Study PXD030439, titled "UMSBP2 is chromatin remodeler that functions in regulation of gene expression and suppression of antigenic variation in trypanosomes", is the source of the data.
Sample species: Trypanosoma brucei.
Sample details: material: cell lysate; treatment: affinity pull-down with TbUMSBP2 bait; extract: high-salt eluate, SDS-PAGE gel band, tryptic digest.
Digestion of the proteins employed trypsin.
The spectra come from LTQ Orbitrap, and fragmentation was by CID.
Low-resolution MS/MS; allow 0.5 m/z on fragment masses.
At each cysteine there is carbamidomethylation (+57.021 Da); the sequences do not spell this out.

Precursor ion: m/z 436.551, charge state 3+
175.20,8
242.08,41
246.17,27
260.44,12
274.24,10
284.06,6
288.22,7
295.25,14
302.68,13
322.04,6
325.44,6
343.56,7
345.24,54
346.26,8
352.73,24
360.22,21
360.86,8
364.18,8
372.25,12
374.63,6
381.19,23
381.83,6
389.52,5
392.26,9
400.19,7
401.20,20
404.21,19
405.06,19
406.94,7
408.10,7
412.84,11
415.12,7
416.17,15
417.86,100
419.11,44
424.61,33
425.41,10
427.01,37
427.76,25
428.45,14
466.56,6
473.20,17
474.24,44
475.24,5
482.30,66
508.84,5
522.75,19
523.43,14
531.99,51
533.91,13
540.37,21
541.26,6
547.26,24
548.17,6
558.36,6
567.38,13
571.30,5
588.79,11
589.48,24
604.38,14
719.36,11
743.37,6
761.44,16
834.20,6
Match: AHGAPLGDDEVAR
Posterior probability: 0.99
PTMs: none | Formula: C54H86N18O20 | Cleavages seen: 7 of 12 | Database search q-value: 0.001 | Observed mass: 1306.631 Da | Order not shown by the fragments: A1-L6
Assignments: 417.86 -> b9^2, 482.30 -> b10^2, 345.24 -> y3, 531.99 -> b11^2, 474.24 -> y4, 246.17 -> y2, 352.73 -> y6^2, 547.26 -> b6, 381.19 -> y7^2, 360.22 -> b8^2, 522.75 -> b11-H2O^2, 473.20 -> b10-H2O^2, 761.44 -> y7, 416.17 -> b5-H2O, 604.38 -> b7, 295.25 -> y5^2, 302.68 -> b7^2, 567.38 -> b12^2, 719.36 -> b8, 274.24 -> b6^2, 175.20 -> y1, 548.17 -> b6+i, 743.37 -> y7-H2O, 558.36 -> b12-H2O^2, 571.30 -> y5-H2O, 475.24 -> y4+i